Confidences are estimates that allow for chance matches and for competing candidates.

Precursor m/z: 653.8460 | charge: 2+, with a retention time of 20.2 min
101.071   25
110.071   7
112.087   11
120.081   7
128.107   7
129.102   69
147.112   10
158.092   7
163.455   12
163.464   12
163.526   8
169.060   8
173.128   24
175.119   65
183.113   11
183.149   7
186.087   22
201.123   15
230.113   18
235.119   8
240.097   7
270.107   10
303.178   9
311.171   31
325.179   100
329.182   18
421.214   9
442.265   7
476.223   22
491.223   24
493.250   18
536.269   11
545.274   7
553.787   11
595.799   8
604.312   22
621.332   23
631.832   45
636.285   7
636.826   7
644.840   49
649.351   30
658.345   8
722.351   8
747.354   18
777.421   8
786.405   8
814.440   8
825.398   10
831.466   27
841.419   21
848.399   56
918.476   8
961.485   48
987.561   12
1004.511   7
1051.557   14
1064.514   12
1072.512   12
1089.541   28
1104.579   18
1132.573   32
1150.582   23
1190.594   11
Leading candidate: VTQLTDRW(kyn)QR
Chance of being right: 90%
Calculated mass: 1305.6789 Da | Matched intensity: 52% | Bonds covered: 8 of 9 | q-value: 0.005 | Species: Homo sapiens | Observed mass: 1305.677 Da
Matched peaks: 175.12 y1, 303.18 y2, 493.25 y3, 649.35 y4, 553.79 y8(2+), 604.31 y9(2+), 201.12 b2, 329.18 b3, 442.27 b4, 658.35 b6, 814.44 b7, 1004.51 b8, 1132.57 b9, 158.09 y1-NH3, 476.22 y3-NH3, 747.35 y5-NH3, 848.40 y6-NH3, 961.49 y7-NH3, 1089.54 y8-NH3, 545.27 y8-NH3(2+), 1190.59 y9-NH3, 595.80 y9-NH3(2+), 183.11 b2-H2O, 311.17 b3-H2O, 173.13 a2, 1104.58 a9, 644.84 p-H2O(2+), 230.11 internal-TQ, 101.07 imm Q, 112.09 imm R-NH3

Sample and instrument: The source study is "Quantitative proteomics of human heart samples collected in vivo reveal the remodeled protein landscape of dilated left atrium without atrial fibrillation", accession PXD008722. Organism: Homo sapiens. Sample conditions: material: right atrium biopsy; clinical group: mitral valve regurgitation; fraction: 9. The digestion used trypsin. The mass spectrometer used was Q Exactive, with HCD as the fragmentation method.